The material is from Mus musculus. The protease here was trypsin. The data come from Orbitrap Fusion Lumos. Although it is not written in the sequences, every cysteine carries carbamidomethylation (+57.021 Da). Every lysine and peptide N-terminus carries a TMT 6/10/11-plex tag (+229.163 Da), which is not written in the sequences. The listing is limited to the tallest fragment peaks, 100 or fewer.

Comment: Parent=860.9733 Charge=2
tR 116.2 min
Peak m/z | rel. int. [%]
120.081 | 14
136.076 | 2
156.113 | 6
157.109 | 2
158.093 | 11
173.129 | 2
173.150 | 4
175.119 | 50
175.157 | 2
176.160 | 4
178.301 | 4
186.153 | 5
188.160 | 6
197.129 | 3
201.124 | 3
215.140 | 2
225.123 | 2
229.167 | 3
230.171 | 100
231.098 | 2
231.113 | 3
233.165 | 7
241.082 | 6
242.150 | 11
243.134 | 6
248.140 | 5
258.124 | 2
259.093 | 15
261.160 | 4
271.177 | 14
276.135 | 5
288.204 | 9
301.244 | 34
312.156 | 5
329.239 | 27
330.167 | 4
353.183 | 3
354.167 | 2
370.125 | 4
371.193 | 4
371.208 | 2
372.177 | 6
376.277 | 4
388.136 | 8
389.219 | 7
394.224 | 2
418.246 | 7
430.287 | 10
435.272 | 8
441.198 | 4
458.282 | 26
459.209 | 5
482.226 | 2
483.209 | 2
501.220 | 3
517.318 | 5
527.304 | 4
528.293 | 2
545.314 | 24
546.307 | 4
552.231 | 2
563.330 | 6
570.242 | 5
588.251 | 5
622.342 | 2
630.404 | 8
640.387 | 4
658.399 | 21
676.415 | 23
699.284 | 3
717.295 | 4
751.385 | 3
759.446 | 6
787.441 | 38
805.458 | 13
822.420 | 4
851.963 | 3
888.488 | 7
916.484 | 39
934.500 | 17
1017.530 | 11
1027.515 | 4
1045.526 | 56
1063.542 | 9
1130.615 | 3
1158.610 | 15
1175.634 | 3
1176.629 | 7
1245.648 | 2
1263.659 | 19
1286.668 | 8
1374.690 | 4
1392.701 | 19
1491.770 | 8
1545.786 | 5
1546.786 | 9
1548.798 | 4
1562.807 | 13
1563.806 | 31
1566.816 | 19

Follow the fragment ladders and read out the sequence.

The precursor is at m/z 860.9733, its charge is 2+, and its neutral mass is 1719.932 Da.

The y series goes from the C-terminus, and its starting value is water plus a proton (19.018):
y1 175.119: +156.101 = R
y2 288.204: +113.085 = L/I
y3 435.272: +147.068 = F
y4 563.330: +128.058 = Q
y5 676.415: +113.085 = L/I
y6 805.458: +129.043 = E
y7 934.500: +129.042 = E
y8 1063.542: +129.042 = E
y9 1176.629: +113.087 = L/I
y10 1263.659: +87.030 = S
y11 1392.701: +129.042 = E
Final y -> MH+: 328.24 = V with the terminal +229.16

Here is the b series, read from the N-terminus and starting from a proton (1.007):
b1 329.239: +328.232 = V with the terminal +229.16
b2 458.282: +129.043 = E
b3 545.314: +87.032 = S
b4 658.399: +113.085 = L/I
b5 787.441: +129.042 = E
b6 916.484: +129.043 = E
b7 1045.526: +129.042 = E
b8 1158.610: +113.084 = L/I
b9 1286.668: +128.058 = Q
Delta mass, final b ion to full peptide (MH+ minus water): 416.26 = an unread stretch

The matched peptide reads VESLEEEIQFLR and has a calculated mass of 1719.925 Da. Note that the steps do not separate L from I.

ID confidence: 0.99
Assignments: y1 (175.12), y2 (288.20), y3 (435.27), y4 (563.33), y5 (676.42), y6 (805.46), y7 (934.50), y8 (1063.54), y9 (1176.63), y10 (1263.66), y11 (1392.70), b1 (329.24), b2 (458.28), b3 (545.31), b4 (658.40), b5 (787.44), b6 (916.48), b7 (1045.53), b8 (1158.61), b9 (1286.67), y1-H2O (157.11), y1-NH3 (158.09), y2-NH3 (271.18), y3-NH3 (418.25), y4-NH3 (546.31), y6-H2O 2+ (394.22), y10-H2O (1245.65), y11-H2O (1374.69), b3-H2O (527.30), b4-H2O (640.39), b7-H2O (1027.52), a1 (301.24), a2 (430.29), a3 (517.32), a4 (630.40), a5 (759.45), a6 (888.49), a7 (1017.53), a8 (1130.62), p-H2O 2+ (851.96), int(SL-CO) (173.13), int(SL) (201.12), int(LE-CO) (215.14), int(LE-H2O) (225.12), int(EE-CO) (231.10), int(FL-CO) (233.17), int(EE-H2O) (241.08), int(IQ) (242.15), int(LE) (243.13), int(QF-CO) (248.14), int(EE) (259.09), int(FL) (261.16), int(QF) (276.14), int(ESL-H2O) (312.16), int(ESL) (330.17), int(EIQ-H2O) (353.18), int(LEE-H2O) (354.17), int(EEE-H2O) (370.13), int(EIQ) (371.19), int(LEE) (372.18), int(EEE) (388.14), int(IQF) (389.22), int(ESLE) (459.21), int(LEEE) (501.22), immonium F (120.08), tag ion (230.17)